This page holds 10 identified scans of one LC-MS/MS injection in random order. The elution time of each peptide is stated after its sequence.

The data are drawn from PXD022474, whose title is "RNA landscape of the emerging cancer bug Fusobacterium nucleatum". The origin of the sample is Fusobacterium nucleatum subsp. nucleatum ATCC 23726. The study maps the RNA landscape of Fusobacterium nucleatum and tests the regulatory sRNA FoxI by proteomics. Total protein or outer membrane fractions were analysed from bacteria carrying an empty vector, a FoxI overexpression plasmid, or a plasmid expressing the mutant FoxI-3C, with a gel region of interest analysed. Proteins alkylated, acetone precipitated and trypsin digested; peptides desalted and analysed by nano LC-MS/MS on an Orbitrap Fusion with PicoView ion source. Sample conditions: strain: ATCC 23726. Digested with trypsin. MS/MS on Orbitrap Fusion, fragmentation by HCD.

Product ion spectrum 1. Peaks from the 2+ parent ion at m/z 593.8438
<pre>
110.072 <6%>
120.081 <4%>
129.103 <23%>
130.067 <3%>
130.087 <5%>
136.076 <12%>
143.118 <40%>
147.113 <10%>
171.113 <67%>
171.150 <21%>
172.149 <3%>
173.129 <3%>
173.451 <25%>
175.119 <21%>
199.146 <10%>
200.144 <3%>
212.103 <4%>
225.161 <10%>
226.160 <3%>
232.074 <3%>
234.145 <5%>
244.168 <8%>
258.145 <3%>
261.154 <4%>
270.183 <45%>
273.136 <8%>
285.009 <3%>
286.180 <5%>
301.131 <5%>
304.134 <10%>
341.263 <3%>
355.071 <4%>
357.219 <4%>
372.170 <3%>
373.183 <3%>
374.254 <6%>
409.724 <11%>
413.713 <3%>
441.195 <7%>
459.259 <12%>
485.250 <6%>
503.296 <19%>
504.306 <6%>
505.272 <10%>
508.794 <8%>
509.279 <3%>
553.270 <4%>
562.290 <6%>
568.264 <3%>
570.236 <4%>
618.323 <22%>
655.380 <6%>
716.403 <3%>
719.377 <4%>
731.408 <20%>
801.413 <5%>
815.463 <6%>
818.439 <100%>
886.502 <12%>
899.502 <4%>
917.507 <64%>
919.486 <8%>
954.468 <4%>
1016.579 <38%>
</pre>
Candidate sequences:
* AVVVSLDEAKR (99%)
Ion assignments: y7 = 818.439, b2 = 171.113, y8 = 917.507, b3 = 270.183, a2 = 143.118, y9 = 1016.579, y5 = 618.323, y1 = 175.119, internal VV-CO = 171.150, y6 = 731.408, y4 = 503.296, y8^2 = 459.259, y7^2 = 409.724, internal VV = 199.146, y9^2 = 508.794, y3 = 374.254, y7-NH3 = 801.413, y8-H2O = 899.502
Recorded at 23.0 min

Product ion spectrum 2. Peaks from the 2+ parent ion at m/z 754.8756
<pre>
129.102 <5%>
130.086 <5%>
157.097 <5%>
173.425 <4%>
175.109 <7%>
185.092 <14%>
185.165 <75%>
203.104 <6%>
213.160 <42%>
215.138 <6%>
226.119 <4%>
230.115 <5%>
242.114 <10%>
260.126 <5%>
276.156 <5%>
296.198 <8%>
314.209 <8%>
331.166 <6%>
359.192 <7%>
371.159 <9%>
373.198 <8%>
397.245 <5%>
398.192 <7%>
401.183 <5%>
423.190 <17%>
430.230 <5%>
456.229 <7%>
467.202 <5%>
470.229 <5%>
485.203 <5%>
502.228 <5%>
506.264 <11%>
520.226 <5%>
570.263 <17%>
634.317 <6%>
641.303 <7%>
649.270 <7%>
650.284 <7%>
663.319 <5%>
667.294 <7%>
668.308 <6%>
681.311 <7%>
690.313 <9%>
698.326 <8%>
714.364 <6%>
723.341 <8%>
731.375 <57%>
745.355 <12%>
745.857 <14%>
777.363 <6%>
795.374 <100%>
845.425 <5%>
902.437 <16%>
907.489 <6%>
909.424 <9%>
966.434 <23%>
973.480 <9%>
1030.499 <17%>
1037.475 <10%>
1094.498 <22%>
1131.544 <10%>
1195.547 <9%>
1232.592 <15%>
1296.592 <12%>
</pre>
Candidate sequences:
* VITTGAGNPGAFM(ox)EK (99%)
Ion assignments: y7 = 795.374, a2 = 185.165, y7-CH4SO = 731.375, b2 = 213.160, y9 = 966.434, y11 = 1094.498, y11-CH4SO = 1030.499, y4 = 570.263, y3 = 423.190, y9-CH4SO = 902.437, y13-CH4SO = 1232.592, internal TT-H2O = 185.092, y13 = 1296.592, y4-CH4SO = 506.264, y12-CH4SO = 1131.544, internal TTG-H2O = 242.114, y10 = 1037.475, y8 = 909.424, y12 = 1195.547, y10-CH4SO = 973.480, y6 = 698.326, b3 = 314.209, b3-H2O = 296.198, internal TT-CO = 175.109, y7^2 = 398.192, y5 = 641.303, y3-CH4SO = 359.192, internal PGAFM(ox)E = 649.270, internal IT = 215.138, internal TT = 203.104, y7-H2O = 777.363, y8-CH4SO = 845.425, internal TTG = 260.126, y1-H2O = 129.102, b4-H2O = 397.245, internal PGAFM(ox) = 520.226, y2 = 276.156, y1-NH3 = 130.086, internal TGA = 230.115, internal PGA = 226.119
Recorded at 23.5 min

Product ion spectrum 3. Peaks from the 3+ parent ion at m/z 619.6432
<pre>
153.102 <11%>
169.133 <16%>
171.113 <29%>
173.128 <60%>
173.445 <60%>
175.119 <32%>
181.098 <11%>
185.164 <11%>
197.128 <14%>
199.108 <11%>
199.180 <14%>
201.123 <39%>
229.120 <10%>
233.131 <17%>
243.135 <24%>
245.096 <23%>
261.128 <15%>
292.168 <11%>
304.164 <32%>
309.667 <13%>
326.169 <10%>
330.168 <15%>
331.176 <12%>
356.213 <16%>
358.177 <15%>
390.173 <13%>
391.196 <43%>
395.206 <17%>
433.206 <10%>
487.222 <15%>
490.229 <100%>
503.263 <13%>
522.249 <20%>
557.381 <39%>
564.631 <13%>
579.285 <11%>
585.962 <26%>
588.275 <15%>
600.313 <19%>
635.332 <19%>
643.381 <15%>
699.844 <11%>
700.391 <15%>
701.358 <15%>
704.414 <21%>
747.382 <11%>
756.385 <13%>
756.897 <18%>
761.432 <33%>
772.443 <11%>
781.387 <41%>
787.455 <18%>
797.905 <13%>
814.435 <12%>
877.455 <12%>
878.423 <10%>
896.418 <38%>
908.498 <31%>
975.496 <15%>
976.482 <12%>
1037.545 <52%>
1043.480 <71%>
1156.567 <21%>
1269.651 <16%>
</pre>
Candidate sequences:
* TPM(ox)LELIFDYKGEER (99%)
Ion assignments: y4 = 490.229, y8 = 1043.480, y6^2 = 391.196, y6 = 781.387, y7 = 896.418, y1 = 175.119, y2 = 304.164, a2 = 171.113, y14^3 = 585.962, internal LE = 243.135, internal PM(ox) = 245.096, y9 = 1156.567, y8^2 = 522.249, y5-H2O = 600.313, y10^2 = 635.332, internal M(ox)L-CO = 233.131, y10 = 1269.651, b5 = 588.275, b6 = 701.358, internal PM(ox)LE = 487.222, internal M(ox)L = 261.128, internal M(ox)LE = 390.173, y5^2 = 309.667, y12^2 = 756.385, b7 = 814.435, y11^2 = 699.844, internal YK = 292.168, b2 = 199.108, b2-H2O = 181.098, y12-H2O^2 = 747.382, y3 = 433.206, y14^2 = 878.423
Recorded at 31.9 min

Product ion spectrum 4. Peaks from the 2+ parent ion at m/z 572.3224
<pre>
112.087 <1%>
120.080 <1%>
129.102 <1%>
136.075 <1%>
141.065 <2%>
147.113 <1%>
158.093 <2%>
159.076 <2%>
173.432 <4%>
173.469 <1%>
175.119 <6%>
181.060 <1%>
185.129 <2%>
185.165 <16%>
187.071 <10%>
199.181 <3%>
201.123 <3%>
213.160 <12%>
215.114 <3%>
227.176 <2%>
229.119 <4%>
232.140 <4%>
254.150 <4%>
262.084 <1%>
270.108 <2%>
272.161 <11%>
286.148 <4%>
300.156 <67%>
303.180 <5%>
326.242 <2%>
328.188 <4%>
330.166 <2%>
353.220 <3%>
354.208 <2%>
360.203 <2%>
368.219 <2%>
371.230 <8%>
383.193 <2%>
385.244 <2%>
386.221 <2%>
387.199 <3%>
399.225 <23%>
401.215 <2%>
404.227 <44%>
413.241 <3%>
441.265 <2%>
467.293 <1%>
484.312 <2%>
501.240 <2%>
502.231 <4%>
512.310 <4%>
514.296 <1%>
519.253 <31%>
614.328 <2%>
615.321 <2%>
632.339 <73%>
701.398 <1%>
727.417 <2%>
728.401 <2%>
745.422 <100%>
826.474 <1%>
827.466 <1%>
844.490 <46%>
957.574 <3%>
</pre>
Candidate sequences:
* ADIVIIDTAGR (99%)
Ion assignments: y7 = 745.422, y6 = 632.339, b3 = 300.156, y8 = 844.490, y4 = 404.227, y5 = 519.253, b4 = 399.225, internal IV-CO = 185.165, internal IV = 213.160, a3 = 272.161, b2 = 187.071, a4 = 371.230, y1 = 175.119, y3 = 303.180, internal DI = 229.119, b5 = 512.310, y5-NH3 = 502.231, internal DIV = 328.188, y3-NH3 = 286.148, y2 = 232.140, y9 = 957.574, y2-NH3 = 215.114, internal DI-CO = 201.123, internal II-CO = 199.181, y4-NH3 = 387.199, y7-NH3 = 728.401, y7-H2O = 727.417, a2 = 159.076, y6-H2O = 614.328, y1-NH3 = 158.093, internal II = 227.176, internal IDT = 330.166, y5-H2O = 501.240, internal IVI = 326.242, a5 = 484.312, y8-H2O = 826.474, y8-NH3 = 827.466, R-NH3 immonium = 112.087
Recorded at 28.4 min

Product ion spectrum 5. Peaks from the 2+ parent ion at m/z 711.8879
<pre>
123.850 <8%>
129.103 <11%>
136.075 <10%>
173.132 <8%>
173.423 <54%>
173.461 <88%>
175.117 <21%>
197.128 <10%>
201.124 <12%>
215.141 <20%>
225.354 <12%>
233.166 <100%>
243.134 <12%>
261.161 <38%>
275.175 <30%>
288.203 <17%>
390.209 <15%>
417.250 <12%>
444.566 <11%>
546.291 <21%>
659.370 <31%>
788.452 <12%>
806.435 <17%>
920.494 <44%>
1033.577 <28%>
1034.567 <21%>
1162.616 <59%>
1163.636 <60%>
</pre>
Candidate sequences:
* FIELNFIEELR (99%)
Ion assignments: a2 = 233.166, y9 = 1162.616, y7 = 920.494, b2 = 261.161, y5 = 659.370, y8 = 1033.577, y4 = 546.291, y1 = 175.117, internal IE-CO = 215.141, y2 = 288.203, y6 = 806.435, b3 = 390.209, internal IE = 243.134, y3 = 417.250
Recorded at 37.7 min

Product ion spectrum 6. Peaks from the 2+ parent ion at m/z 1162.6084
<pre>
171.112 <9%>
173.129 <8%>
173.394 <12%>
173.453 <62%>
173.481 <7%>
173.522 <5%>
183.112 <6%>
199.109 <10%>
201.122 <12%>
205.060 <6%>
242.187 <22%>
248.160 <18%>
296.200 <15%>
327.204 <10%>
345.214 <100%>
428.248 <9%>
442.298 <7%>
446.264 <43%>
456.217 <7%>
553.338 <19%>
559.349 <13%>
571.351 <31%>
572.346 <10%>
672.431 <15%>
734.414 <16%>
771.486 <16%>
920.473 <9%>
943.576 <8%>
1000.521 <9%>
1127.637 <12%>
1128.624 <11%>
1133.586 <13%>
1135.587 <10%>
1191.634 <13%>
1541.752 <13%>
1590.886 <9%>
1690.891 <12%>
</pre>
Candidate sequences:
* ISLKEYGENVTM(ox)GDVLLTPTK (99%)
Ion assignments: y3 = 345.214, y4 = 446.264, b5 = 571.351, internal LK = 242.187, b5-H2O = 553.338, y2 = 248.160, y7 = 771.486, b6 = 734.414, y6 = 672.431, b3-H2O = 296.200, b10 = 1133.586, y5 = 559.349, y11 = 1191.634, b2 = 201.122, y11-CH4SO = 1127.637, internal TP = 199.109, y3-H2O = 327.204, internal TP-CO = 171.112, b8 = 920.473, y4-H2O = 428.248, a2 = 173.129, b4 = 442.298, b2-H2O = 183.112
Recorded at 29.4 min

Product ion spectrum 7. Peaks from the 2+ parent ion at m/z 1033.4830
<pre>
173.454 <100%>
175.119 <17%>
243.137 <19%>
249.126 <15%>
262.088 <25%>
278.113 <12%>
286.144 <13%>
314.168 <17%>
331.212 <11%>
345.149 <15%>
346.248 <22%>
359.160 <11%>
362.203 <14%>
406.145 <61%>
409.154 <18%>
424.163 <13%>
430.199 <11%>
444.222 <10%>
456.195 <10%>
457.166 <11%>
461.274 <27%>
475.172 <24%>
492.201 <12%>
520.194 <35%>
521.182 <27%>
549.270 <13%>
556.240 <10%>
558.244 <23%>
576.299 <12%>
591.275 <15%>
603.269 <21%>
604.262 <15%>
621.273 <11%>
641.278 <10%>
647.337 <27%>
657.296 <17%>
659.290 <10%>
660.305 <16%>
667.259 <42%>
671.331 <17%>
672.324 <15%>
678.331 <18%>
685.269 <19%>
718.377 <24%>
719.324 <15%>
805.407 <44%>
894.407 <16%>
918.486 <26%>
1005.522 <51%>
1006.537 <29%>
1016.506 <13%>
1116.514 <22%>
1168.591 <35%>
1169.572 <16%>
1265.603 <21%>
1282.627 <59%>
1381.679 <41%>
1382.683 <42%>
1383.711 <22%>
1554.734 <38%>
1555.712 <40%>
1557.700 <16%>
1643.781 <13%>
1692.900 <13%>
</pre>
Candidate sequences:
* EFM(ox)NFVNYSLSAADDKAK (99%)
Ion assignments: b3-H2O = 406.145, y12 = 1282.627, y10 = 1005.522, y8 = 805.407, b5-H2O = 667.259, y13+i = 1382.683, y13 = 1381.679, b4-H2O = 520.194, y11 = 1168.591, y4 = 461.274, y6 = 647.337, y9 = 918.486, y7 = 718.377, y3 = 346.248, y12-NH3 = 1265.603, b5 = 685.269, internal FM(ox)N = 409.154, a2 = 249.126, y5 = 576.299, b5-CH4SO = 621.273
Recorded at 29.2 min

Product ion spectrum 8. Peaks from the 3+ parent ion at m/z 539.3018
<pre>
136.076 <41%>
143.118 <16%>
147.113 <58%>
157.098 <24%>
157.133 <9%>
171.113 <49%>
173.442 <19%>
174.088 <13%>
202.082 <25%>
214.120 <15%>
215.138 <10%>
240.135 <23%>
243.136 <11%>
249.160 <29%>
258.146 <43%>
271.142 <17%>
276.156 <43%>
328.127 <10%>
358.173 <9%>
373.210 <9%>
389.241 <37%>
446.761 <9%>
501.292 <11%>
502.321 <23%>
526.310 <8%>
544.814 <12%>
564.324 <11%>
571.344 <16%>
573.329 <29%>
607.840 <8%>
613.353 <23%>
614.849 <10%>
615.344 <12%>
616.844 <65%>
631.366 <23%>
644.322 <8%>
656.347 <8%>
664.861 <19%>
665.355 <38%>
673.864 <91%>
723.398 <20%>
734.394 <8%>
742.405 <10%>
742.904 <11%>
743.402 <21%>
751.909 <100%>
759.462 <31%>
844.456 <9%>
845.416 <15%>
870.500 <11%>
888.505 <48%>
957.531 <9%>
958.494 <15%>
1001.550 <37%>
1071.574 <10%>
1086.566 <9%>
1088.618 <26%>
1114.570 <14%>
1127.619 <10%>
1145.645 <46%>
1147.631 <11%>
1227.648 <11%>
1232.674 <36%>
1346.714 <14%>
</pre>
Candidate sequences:
* IGVNSGSIEKEILEK (99%)
Ion assignments: y14^2 = 751.909, y12^2 = 673.864, y11^2 = 616.844, y1 = 147.113, b2 = 171.113, y7 = 888.505, y10 = 1145.645, y2 = 276.156, y2-H2O = 258.146, y12-NH3^2 = 665.355, y3 = 389.241, y11 = 1232.674, y6 = 759.462, y10^2 = 573.329, y9 = 1088.618, internal NS = 202.082, internal GV = 157.098, y5 = 631.366, y4 = 502.321, y5-H2O = 613.353, y14-NH3^2 = 743.402, y13^2 = 723.398, y12-H2O^2 = 664.861, internal GVN = 271.142, a2 = 143.118, internal VN = 214.120, y12 = 1346.714, b11 = 1114.570, internal NS-CO = 174.088, y9^2 = 544.814, y7-H2O = 870.500, internal IE = 243.136, y8^2 = 501.292, y14-H2O^2 = 742.904, b12 = 1227.648, y10-H2O^2 = 564.324, y10-H2O = 1127.619, internal IE-CO = 215.138, internal GVNS = 358.173, y11-H2O^2 = 607.840
Recorded at 27.9 min

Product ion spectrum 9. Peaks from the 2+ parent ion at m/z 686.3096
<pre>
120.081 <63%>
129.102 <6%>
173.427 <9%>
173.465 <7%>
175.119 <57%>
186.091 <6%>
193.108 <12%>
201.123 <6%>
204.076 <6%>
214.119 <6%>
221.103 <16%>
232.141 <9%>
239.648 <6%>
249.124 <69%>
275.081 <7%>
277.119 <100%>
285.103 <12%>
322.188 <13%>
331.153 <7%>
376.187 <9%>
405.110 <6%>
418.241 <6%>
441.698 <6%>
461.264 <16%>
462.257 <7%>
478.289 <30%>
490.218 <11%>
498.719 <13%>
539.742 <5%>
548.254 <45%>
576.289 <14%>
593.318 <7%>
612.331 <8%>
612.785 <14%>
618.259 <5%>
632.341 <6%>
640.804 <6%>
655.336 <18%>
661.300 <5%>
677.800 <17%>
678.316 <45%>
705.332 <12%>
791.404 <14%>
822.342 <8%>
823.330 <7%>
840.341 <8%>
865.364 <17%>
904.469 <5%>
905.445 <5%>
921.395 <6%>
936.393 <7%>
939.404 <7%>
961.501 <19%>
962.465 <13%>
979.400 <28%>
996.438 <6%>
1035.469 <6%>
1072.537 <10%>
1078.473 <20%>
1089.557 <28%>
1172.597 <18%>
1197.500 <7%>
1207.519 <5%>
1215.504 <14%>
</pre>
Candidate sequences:
* FEVNC(cam)EDFRR (99%)
Ion assignments: b2 = 277.119, a2 = 249.124, F immonium = 120.081, y1 = 175.119, y8^2 = 548.254, y3 = 478.289, y7-NH3 = 979.400, y8-NH3 = 1078.473, y6-NH3 = 865.364, p-NH3^2 = 677.800, y3-NH3 = 461.264, y4-NH3 = 576.289, y7^2 = 498.719, y5-NH3 = 705.332, b3 = 376.187, y4 = 593.318, b9 = 1197.500, internal NC(cam) = 275.081, internal C(cam)ED = 405.110, y7 = 996.438, internal VN = 214.119, y6^2 = 441.698, y9-NH3 = 1207.519, y8-NH3^2 = 539.742
Recorded at 24.0 min

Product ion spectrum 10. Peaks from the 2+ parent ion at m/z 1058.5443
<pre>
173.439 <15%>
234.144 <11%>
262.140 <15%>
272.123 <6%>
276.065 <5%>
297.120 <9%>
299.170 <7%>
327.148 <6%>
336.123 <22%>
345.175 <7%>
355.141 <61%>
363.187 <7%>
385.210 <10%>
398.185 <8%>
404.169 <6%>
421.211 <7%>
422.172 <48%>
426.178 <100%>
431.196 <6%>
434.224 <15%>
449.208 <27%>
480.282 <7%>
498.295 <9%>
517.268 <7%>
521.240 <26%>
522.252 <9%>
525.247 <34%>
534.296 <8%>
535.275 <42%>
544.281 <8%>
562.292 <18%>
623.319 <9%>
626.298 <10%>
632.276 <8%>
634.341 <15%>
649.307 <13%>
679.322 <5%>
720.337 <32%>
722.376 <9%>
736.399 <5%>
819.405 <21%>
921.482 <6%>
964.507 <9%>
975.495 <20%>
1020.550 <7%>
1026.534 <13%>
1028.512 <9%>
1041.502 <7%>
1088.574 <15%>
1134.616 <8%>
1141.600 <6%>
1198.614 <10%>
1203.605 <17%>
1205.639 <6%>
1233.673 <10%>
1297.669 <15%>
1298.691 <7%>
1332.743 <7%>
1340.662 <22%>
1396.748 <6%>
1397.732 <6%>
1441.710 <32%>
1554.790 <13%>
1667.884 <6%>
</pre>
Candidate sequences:
* TSM(ox)LLITHDLGVVAQVC(cam)DK (99%)
Ion assignments: y3 = 422.172, y13 = 1441.710, y6 = 720.337, b4 = 449.208, y4 = 521.240, b3 = 336.123, y12 = 1340.662, y7 = 819.405, y9 = 975.495, b5 = 562.292, y11 = 1203.605, y10 = 1088.574, y2 = 262.140, y14 = 1554.790, b11 = 1198.614, b4-CH4SO = 385.210, b5-CH4SO = 498.295, y17^2 = 964.507, b9 = 1028.512, b5-H2O = 544.281, y5-NH3 = 632.276, b11-CH4SO = 1134.616, a5 = 534.296, internal VAQ = 299.170, a4 = 421.211, b13 = 1396.748, b3-CH4SO = 272.123, b4-H2O = 431.196, y15 = 1667.884, b10 = 1141.600, internal C(cam)D = 276.065
Recorded at 30.6 min